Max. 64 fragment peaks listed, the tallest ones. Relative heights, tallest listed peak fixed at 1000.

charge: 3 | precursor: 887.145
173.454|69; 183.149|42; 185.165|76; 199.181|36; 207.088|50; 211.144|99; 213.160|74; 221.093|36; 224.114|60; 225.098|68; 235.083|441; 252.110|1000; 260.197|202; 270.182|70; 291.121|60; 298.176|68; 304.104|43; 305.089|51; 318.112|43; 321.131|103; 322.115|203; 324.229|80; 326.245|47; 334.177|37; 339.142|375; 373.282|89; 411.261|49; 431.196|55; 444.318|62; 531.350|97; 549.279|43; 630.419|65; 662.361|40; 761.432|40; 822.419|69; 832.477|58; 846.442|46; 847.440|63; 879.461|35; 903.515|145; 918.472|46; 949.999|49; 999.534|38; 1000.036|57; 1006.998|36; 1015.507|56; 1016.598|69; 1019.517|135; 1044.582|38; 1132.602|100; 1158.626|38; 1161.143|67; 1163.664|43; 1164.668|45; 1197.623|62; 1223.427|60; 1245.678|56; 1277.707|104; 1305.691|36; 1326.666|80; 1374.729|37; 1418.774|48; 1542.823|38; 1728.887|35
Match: NHSPLIVGLGEHQNFIASDVSAILK
Reliability: very high
PTMs: none
Chemical formula: C119H191N33O36
Monoisotopic mass: 2658.4129 Da
Intensity explained: 73%
Backbone bonds with an ion: 17 of 24
Protein match: Glutamine--fructose-6-phosphate aminotransferase [isomerizing] (glmS, Q8RG65)
Measured neutral mass: 2658.413 Da
Annotation: 260.197 y2, 373.282 y3, 444.318 y4, 531.350 y5, 630.419 y6, 832.477 y8, 903.515 y9, 1016.598 y10, 1163.664 y11, 1277.707 y12, 1542.823 y14, 1728.887 y16, 949.999 y18^2, 999.534 y19^2, 1161.143 y22^2, 252.110 b2, 339.142 b3, 549.279 b5, 662.361 b6, 761.432 b7, 822.419 b15^2, 1015.507 b19^2, 235.083 b2-NH3, 321.131 b3-H2O, 322.115 b3-NH3, 1006.998 b19-NH3^2, 224.114 a2, 183.149 PL-CO internal, 207.088 HS-H2O internal, 211.144 PL internal, 225.098 HS internal, 298.176 SPL internal, 324.229 PLI internal, 326.245 LIV internal, 411.261 SPLI internal, 1000.036 y19^2 13C, 1164.668 y11 13C
Looks chimeric with: VIGMELITAC(cam)QAIDLK (2+, m/z 887.98): 213.160 b2, 270.182 b3, 918.472 y8, 1019.517 y9, 1132.602 y10, 1374.729 y12

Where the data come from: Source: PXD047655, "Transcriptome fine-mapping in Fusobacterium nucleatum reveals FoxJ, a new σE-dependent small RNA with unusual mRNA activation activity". Sample origin: Fusobacterium nucleatum subsp. nucleatum ATCC 23726. Recorded for this sample: strain: ATCC 23726; material: cells; genome: NZ_CP028109.1. Cleaved with trypsin. Instrument and fragmentation method: Orbitrap Fusion, HCD.